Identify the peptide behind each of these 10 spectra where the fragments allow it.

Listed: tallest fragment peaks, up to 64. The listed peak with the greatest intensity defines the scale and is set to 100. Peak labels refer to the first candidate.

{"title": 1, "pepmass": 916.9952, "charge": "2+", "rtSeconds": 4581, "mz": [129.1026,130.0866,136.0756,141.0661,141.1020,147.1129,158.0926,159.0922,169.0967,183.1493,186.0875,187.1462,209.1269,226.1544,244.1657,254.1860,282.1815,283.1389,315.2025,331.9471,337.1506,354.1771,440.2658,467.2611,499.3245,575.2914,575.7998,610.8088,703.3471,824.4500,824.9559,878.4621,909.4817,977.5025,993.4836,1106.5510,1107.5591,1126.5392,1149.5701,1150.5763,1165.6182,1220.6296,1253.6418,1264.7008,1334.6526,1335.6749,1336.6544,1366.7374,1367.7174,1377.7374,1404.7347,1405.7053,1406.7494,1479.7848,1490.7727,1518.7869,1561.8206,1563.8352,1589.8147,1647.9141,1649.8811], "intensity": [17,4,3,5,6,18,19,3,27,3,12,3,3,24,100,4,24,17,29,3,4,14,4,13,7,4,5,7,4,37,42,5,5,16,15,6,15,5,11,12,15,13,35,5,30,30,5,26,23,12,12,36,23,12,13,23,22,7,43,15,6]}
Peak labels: y1 (147.1129) | y2 (244.1657) | y3 (315.2025) | y5 (499.3245) | y8 (878.4621) | y9 (993.4836) | y11 (1253.6418) | y12 (1366.7374) | y13 (1479.7848) | y15 (1647.9141) | y15++ (824.4500) | b2 (186.0875) | b3 (283.1389) | b4 (354.1771) | b5 (467.2611) | b10 (1106.5510) | b12 (1334.6526) | b13 (1405.7053) | b14 (1518.7869) | b15 (1589.8147) | y1-H2O (129.1026) | y1-NH3 (130.0866) | y2-H2O (226.1544) | b4-NH3 (337.1506) | a2 (158.0926) | a15 (1561.8206) | int(AP-CO) (141.1020) | int(AP) (169.0967) | int(PAI) (282.1815) | y15++ iso1 (824.9559)
Candidate: NAPAIIFIDELDAIAPK with a sodium ion in place of a proton (+21.982 Da); the site is not settled
Match confidence: fairly high

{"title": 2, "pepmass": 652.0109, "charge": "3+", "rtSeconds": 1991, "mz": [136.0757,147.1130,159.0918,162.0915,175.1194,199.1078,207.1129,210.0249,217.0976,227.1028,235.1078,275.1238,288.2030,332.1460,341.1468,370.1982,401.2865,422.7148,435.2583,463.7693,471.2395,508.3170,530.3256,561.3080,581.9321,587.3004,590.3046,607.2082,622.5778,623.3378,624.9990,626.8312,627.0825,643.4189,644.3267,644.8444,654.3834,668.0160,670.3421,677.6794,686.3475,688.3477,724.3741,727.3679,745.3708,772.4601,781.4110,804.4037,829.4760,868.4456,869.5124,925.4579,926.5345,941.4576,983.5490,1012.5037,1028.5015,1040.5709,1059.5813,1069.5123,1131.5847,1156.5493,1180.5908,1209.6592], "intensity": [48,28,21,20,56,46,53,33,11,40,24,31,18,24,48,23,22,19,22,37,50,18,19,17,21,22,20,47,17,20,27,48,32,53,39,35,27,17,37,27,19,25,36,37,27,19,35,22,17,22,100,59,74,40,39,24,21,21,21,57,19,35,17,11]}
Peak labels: y1 (175.1194) | y2 (288.2030) | y3 (401.2865) | y4 (530.3256) | y5 (643.4189) | y6 (772.4601) | y7 (869.5124) | y7++ (435.2583) | y8 (983.5490) | y10 (1209.6592) | b2 (332.1460) | b6 (644.3267) | b7 (745.3708) | b7-H2O (727.3679) | int(PEN) (341.1468)
Candidate: HH(+57.02)LGAATPENPEIELLR
Match confidence: very low
Other candidates: H(+57.02)HLGAATPENPEIELLR (very low); (+57.02)-HHLGAATPENPEIELLR (very low); HHLGAATPENPE(+57.02)IELLR (very low)

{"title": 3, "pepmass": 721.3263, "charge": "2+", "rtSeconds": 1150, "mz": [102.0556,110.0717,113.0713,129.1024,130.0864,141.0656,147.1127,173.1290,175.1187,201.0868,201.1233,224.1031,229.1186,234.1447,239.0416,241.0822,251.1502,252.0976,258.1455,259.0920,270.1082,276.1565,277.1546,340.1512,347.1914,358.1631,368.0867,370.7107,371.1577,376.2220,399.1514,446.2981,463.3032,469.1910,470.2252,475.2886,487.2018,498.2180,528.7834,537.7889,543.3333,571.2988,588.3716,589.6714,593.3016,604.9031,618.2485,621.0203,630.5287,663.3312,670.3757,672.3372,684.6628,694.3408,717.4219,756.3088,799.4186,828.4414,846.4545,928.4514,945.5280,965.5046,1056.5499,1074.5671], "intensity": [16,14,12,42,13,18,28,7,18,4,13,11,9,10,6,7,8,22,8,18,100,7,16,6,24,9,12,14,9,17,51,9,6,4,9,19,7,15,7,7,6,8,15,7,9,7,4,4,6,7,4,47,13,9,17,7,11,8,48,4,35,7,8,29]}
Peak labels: y1 (147.1127) | y2 (276.1565) | y3 (347.1914) | y4 (475.2886) | y5 (588.3716) | y6 (717.4219) | y7 (846.4545) | y8 (945.5280) | y9 (1074.5671) | y9++ (537.7889) | b2 (239.0416) | b3 (368.0867) | y1-H2O (129.1024) | y1-NH3 (130.0864) | y2-H2O (258.1455) | y7-H2O (828.4414) | y9-H2O (1056.5499) | y9-H2O++ (528.7834) | y10-H2O++ (593.3016) | b2-H3PO4 (141.0656) | b3-H3PO4 (270.1082) | b4-H3PO4 (399.1514) | b5-H3PO4 (498.2180) | b7-H3PO4 (756.3088) | precursor-H3PO4++ (672.3372) | int(AE) (201.0868) | int(EV-CO) (201.1233) | int(EV) (229.1186) | int(EE-H2O) (241.0822) | int(EE) (259.0920) | int(EEV-H2O) (340.1512) | int(EEV) (358.1631) | int(EEVE) (487.2018) | Imm-E (102.0556)
Candidate: S(+79.97)AEEVEEIKAEK
Match confidence: fairly high
Elemental formula: C57H97N14O27P; Error: -0.3 ppm

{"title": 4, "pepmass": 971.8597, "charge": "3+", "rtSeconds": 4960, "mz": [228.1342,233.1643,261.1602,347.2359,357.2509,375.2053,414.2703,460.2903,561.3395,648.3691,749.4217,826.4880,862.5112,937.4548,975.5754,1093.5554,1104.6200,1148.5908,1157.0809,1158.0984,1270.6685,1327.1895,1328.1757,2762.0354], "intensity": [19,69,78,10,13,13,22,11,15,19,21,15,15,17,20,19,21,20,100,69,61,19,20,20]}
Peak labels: y3 (357.2509) | y4 (414.2703) | y5 (561.3395) | y6 (648.3691) | y7 (749.4217) | y8 (862.5112) | y9 (975.5754) | y10 (1104.6200) | y20++ (1157.0809) | y23++ (1270.6685) | y24++ (1327.1895) | b2 (261.1602) | y20-NH3++ (1148.5908) | a2 (233.1643) | int(LN) (228.1342) | int(FIGG) (375.2053)
Candidate: LFIGGLPNYLNDDQVKELLTSFGPLK and a sodium ion in place of a proton (+21.982 Da), position not fixed by the fragments
Match confidence: low

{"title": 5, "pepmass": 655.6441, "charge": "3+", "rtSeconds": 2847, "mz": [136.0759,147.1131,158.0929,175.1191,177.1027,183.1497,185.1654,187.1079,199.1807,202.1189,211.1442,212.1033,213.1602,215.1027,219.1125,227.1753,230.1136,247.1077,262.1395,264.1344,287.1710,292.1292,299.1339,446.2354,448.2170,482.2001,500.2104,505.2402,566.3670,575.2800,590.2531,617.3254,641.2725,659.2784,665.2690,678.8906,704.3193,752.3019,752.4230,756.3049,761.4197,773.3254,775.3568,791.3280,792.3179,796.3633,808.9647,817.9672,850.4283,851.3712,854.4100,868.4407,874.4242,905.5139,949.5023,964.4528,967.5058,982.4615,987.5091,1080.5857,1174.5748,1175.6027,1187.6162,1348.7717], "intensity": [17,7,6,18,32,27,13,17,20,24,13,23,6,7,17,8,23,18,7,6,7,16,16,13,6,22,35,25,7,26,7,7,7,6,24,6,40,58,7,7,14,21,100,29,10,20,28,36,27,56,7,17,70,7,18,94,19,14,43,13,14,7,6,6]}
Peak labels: y1 (147.1131) | y2 (262.1395) | y3 (448.2170) | y4 (505.2402) | y5 (665.2690) | y6 (752.3019) | y7 (851.3712) | y8 (964.4528) | y10 (1174.5748) | b2 (292.1292) | b5 (590.2531) | b7 (791.3280) | b6-H2O (659.2784) | b7-H2O (773.3254) | a1 (177.1027) | a2 (264.1344) | int(SPN) (299.1339) | int(PNSSN) (500.2104)
Candidate: (+57.02)-FSPNSSNPIIVSC(+57.02)GWDK
Match confidence: medium

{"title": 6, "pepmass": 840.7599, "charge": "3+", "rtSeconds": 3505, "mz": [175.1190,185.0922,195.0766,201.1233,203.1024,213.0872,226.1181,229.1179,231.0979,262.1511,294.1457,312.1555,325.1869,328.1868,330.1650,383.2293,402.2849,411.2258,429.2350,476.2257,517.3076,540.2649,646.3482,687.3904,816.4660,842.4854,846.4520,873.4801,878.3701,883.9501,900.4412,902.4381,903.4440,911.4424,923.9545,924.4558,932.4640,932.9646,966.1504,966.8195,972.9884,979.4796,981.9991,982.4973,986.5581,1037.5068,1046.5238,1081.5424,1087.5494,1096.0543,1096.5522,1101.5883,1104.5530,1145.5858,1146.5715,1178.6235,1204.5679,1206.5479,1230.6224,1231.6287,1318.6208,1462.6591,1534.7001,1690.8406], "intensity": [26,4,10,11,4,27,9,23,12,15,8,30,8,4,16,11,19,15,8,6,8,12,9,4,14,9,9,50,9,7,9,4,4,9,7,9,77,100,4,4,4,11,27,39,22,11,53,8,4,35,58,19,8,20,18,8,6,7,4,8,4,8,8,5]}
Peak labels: no ion series assigned
Candidate: unknown

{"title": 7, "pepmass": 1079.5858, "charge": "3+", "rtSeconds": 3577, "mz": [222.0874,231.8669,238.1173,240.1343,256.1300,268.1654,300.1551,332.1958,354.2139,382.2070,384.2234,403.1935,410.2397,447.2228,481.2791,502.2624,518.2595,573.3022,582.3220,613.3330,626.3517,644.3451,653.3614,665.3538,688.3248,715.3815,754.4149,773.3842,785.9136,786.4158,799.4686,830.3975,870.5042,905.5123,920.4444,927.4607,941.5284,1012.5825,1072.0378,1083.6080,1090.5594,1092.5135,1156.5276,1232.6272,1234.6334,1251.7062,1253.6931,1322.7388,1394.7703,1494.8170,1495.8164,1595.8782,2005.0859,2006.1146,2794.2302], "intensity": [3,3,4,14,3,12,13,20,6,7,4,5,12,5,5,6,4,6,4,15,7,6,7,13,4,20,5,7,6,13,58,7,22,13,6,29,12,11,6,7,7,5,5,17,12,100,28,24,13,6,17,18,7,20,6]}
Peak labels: y7 (799.4686) | y8 (870.5042) | y9 (941.5284) | y10 (1012.5825) | y11 (1083.6080) | y13 (1251.7062) | y13++ (626.3517) | y14 (1322.7388) | y16 (1494.8170) | y17 (1595.8782) | y22 (2005.0859) | b3 (332.1958) | b5 (518.2595) | b8 (773.3842) | b9 (920.4444) | b11 (1090.5594) | b13 (1232.6272) | y14-NH3++ (653.3614) | int(PSA-H2O) (238.1173) | int(AAP) (240.1343) | int(PSA) (256.1300) | int(APV) (268.1654) | int(LAD) (300.1551) | int(PAK(+57.02)) (354.2139) | int(PAAAA) (382.2070) | int(PSAF) (403.1935) | int(PVAAA) (410.2397) | int(FLAD) (447.2228) | int(PSAFV) (502.2624) | int(PSAFVA) (573.3022) | int(PAK(+57.02)VE) (582.3220)
Candidate: AFLADPSAFVAAAPVAAATTAAPAAAAAPAK(+57.02)VEAK
Match confidence: very low
Other candidates: AFLADPSAFVAAAPVAAATTAAPAAAAAPAKVE(+57.02)AK (very low)

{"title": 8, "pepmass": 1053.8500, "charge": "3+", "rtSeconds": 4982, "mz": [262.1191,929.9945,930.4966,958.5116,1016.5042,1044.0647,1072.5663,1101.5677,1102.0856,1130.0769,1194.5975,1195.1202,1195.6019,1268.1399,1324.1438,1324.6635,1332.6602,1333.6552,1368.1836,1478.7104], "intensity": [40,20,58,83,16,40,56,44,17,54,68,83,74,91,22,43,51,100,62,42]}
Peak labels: y17++ (958.5116) | y19++ (1072.5663) | y20++ (1130.0769) | y21++ (1194.5975) | y22++ (1268.1399) | y23++ (1332.6602) | y24++ (1368.1836) | b3 (262.1191) | y23-NH3++ (1324.1438)
Candidate: GFGYAEFEDLDSLLSALSLNE(+57.02)ESLGNRR
Match confidence: very low
Other candidates: GFGYAEFEDLDSLLSALSLNEE(+57.02)SLGNRR (very low)

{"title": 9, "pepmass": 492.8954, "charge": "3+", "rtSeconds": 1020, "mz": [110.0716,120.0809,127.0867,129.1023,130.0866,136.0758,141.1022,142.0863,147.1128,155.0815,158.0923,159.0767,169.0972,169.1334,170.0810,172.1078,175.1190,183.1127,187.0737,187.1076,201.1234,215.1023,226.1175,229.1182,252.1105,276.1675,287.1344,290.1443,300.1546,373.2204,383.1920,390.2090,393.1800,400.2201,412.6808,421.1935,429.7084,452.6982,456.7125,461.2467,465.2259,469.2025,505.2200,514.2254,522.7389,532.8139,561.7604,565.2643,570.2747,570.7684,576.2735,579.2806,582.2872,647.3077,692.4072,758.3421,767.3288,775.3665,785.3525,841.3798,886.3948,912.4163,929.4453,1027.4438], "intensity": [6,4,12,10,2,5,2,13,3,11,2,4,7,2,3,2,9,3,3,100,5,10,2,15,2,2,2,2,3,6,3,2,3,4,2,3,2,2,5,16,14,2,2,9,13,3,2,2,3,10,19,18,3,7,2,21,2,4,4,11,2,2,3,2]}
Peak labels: y1 (175.1190) | y4 (390.2090) | b2 (187.1076) | b8 (841.3798) | y1-NH3 (158.0923) | b2-H2O (169.0972) | Imm-F (120.0809)
Candidate: SVFMSSTTSASGTGR via the M+1 peak
Match confidence: low

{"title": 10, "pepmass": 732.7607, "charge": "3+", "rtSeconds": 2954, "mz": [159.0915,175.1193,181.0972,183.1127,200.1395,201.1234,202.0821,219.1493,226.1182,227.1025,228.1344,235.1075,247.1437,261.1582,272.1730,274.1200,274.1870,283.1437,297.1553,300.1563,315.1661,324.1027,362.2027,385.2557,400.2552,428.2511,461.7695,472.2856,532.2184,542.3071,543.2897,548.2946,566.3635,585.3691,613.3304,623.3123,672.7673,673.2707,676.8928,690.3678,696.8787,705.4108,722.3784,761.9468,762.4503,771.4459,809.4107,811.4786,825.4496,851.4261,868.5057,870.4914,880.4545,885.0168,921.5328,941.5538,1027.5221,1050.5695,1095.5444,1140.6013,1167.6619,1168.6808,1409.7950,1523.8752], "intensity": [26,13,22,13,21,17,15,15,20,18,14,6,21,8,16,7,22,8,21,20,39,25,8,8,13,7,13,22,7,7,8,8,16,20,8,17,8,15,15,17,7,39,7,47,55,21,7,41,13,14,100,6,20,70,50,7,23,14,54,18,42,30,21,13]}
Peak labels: y1 (175.1193) | y2 (272.1730) | y3 (385.2557) | y4 (472.2856) | y5 (585.3691) | y6 (771.4459) | y7 (868.5057) | y10 (1167.6619) | y11++ (676.8928) | y12 (1409.7950) | y12++ (705.4108) | y13++ (761.9468) | y14++ (811.4786) | y15++ (885.0168) | y16++ (941.5538) | b2 (201.1234) | b3 (315.1661) | b4 (428.2511) | y4-NH3++ (228.1344) | b2-H2O (183.1127) | b3-H2O (297.1553) | a4 (400.2552) | int(SN) (202.0821) | int(FV-CO) (219.1493) | int(FV) (247.1437) | int(IF) (261.1582) | Imm-W (159.0915) | y13++ iso1 (762.4503)
Candidate: LSNIFVIGK(+57.02)GNKPWISLPR
Match confidence: medium

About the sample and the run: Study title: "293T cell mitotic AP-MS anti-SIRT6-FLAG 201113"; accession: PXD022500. The specimen is from Homo sapiens. Experimental condition: strain: HEK293T; material: cells; treatment: paclitaxel (mitotic arrest); time: mitosis; medium: DMEM with 10% fetal bovine serum; extract: anti-FLAG immunoprecipitation, in-gel digest. enzyme=trypsin. Peptides were fragmented with HCD and the spectra were recorded on Q Exactive HF.